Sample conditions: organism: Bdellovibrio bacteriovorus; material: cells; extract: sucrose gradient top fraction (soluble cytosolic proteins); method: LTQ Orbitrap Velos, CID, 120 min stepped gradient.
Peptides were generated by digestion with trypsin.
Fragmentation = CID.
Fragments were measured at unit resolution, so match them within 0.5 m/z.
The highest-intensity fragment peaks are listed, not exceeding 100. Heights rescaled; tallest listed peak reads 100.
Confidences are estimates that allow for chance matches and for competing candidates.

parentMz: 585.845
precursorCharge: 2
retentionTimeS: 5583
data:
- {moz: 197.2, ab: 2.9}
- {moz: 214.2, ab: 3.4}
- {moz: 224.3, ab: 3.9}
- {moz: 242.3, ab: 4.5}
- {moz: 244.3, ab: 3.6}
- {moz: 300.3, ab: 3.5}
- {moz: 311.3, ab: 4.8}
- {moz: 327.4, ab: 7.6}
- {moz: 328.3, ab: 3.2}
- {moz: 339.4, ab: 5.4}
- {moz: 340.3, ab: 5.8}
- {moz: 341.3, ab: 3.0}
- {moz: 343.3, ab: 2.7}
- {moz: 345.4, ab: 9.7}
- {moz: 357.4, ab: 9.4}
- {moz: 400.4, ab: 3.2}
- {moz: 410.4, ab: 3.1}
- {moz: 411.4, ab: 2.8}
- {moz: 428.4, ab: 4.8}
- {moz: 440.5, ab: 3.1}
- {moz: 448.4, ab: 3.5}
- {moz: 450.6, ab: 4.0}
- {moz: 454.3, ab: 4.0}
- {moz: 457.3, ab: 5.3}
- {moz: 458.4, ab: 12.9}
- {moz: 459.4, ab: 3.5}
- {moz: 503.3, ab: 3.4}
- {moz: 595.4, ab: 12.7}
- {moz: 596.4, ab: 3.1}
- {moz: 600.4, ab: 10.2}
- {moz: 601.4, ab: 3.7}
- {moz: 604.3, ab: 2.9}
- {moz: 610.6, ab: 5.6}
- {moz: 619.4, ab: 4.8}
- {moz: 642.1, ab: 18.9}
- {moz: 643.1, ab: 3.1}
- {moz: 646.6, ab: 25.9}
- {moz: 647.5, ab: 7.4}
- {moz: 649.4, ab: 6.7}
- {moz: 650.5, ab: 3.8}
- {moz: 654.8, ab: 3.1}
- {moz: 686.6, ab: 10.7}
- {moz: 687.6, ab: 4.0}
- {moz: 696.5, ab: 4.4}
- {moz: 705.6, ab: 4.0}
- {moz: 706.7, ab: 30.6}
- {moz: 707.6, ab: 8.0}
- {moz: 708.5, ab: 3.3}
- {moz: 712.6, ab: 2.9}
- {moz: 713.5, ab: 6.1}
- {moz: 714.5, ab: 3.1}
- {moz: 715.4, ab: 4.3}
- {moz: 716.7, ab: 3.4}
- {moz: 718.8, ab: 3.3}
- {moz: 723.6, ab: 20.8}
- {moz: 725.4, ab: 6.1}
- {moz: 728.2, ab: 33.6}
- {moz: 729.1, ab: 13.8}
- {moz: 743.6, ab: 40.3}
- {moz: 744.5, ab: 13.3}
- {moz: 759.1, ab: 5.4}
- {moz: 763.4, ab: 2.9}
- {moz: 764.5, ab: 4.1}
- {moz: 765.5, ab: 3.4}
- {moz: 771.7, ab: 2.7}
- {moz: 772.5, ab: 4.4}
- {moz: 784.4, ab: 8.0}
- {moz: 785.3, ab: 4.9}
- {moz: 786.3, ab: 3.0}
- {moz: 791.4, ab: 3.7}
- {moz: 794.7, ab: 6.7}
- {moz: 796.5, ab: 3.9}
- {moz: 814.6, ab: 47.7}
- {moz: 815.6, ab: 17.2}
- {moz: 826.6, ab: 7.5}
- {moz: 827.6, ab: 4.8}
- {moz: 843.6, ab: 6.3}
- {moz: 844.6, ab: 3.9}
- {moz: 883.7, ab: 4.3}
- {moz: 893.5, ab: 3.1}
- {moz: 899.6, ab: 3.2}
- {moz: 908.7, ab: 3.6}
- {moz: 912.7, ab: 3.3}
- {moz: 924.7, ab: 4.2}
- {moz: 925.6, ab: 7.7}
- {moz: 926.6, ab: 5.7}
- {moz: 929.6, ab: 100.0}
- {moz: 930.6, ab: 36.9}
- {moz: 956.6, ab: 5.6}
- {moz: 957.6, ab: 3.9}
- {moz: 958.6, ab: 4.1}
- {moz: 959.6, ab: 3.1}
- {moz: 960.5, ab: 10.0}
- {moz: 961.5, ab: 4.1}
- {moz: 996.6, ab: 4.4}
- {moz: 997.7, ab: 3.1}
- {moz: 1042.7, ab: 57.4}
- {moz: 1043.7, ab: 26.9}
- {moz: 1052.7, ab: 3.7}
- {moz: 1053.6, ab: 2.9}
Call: KLDAGDIIGIR
Confidence: firm
Intensity explained: 54%; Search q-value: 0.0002; Protein match: Methionyl-tRNA formyltransferase (fmt, Q6MJL7); Protein positions: 146-156; Species: Bdellovibrio bacteriovorus; Precursor neutral mass: 1169.675 Da; Residues whose order the peaks leave open: none
Assigned peaks: [(224.3, "b2-H2O"), (242.3, "b2"), (327.4, "y3-H2O"), (339.4, "b3-H2O"), (340.3, "b3-NH3"), (345.4, "y3"), (357.4, "b3"), (400.4, "a4"), (410.4, "b4-H2O"), (428.4, "b4"), (458.4, "y4"), (459.4, "y4 isotope"), (600.4, "b6"), (601.4, "b6 isotope"), (686.6, "y6"), (687.6, "y6 isotope"), (696.5, "b7-NH3"), (713.5, "b7"), (714.5, "b7 isotope"), (743.6, "y7"), (744.5, "y7 isotope"), (814.6, "y8"), (815.6, "y8 isotope"), (826.6, "b8"), (827.6, "b8 isotope"), (883.7, "b9"), (929.6, "y9"), (930.6, "y9 isotope"), (996.6, "b10"), (997.7, "b10 isotope"), (1042.7, "y10"), (1043.7, "y10 isotope")]